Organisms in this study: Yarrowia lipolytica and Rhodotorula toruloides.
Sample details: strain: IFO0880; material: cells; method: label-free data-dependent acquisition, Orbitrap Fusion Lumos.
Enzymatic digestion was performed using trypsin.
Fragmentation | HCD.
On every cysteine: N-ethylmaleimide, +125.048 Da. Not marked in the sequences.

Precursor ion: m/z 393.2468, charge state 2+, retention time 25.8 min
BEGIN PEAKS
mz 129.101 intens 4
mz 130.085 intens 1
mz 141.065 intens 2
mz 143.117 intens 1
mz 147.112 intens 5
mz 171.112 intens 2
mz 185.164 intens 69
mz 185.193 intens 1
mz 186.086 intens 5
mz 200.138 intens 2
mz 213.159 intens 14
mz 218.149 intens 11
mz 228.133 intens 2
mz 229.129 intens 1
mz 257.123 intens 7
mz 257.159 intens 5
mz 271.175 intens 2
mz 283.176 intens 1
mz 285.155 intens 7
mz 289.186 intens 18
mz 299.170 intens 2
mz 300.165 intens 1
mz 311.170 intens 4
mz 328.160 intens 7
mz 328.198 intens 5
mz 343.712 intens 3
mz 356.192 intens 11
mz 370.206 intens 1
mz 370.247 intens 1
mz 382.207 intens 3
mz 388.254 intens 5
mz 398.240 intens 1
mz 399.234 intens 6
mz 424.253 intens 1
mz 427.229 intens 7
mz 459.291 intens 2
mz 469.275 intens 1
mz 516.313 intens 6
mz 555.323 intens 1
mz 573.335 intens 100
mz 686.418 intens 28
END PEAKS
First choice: VLGGAVAAK, 99%
Calculated mass: 784.4807 Da; Precursor error: -2.1 ppm; Matched intensity: 81%; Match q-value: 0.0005; Precursor neutral mass: 784.479 Da; Order taken from the database: none
Fragment assignments: 573.335 y7, 185.164 a2, 686.418 y8, 289.186 y3, 213.159 b2, 218.149 y2, 285.155 internal GGAV, 516.313 y6, 186.086 internal GGA, 388.254 y4, 147.112 y1, 129.101 y1-H2O, 343.712 y8^2+, 171.112 internal LG, 299.170 internal LGGA, 459.291 y5, 271.175 y3-H2O, 200.138 y2-H2O, 228.133 internal LGG, 130.085 y1-NH3, 143.117 internal LG-CO, 398.240 b5, 370.247 y4-H2O